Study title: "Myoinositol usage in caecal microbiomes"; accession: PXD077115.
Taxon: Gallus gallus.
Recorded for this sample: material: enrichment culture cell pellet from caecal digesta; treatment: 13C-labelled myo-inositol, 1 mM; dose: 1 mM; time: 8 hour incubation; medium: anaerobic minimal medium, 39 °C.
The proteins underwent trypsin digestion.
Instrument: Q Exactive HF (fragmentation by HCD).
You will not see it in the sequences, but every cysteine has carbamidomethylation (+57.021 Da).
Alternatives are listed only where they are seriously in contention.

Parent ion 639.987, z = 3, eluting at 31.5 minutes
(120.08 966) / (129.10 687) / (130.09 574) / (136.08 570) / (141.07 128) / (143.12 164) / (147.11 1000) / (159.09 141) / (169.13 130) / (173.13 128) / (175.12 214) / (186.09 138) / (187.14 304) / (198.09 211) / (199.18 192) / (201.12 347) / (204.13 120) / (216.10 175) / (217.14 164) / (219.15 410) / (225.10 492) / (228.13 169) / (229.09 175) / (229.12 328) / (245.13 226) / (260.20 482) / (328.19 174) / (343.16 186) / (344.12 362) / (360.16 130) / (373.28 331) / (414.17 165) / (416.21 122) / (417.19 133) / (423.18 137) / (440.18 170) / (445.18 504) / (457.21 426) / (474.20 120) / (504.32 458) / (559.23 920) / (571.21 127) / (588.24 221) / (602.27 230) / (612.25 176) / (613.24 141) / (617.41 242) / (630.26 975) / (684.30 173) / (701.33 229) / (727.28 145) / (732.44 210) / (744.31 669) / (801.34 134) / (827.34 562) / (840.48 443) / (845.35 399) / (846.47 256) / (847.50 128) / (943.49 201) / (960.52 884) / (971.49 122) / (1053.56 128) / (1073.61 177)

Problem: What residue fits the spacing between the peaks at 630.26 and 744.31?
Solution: A difference of 114.05 is observed; it matches asparagine (N), residue mass 114.04.

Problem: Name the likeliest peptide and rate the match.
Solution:
1. HSGYNANTLNNDIMLIK, 0.99

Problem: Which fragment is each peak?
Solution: 129.10: y1-H2O | 130.09: y1-NH3 | 136.08: imm(Y) | 147.11: y1 | 186.09: internal-NA | 187.14: y3^2+ | 198.09: internal-NT-H2O | 201.12: internal-DI-CO | 216.10: internal-NT | 217.14: internal-IM-CO | 225.10: b2 | 228.13: internal-LN | 229.09: internal-NN | 229.12: internal-DI | 245.13: internal-IM | 260.20: y2 | 343.16: internal-NDI | 344.12: internal-NND | 360.16: internal-DIM | 373.28: y3 | 414.17: b8-H2O^2+ | 417.19: a4 | 423.18: b8^2+ | 445.18: b4 | 457.21: internal-LNND | 504.32: y4 | 559.23: b5 | 602.27: a6 | 612.25: b6-H2O | 613.24: b6-NH3 | 617.41: y5 | 630.26: b6 | 727.28: b7-NH3 | 732.44: y6 | 744.31: b7 | 827.34: b8-H2O | 845.35: b8 | 846.47: y7 | 943.49: y8-NH3 | 960.52: y8 | 1073.61: y9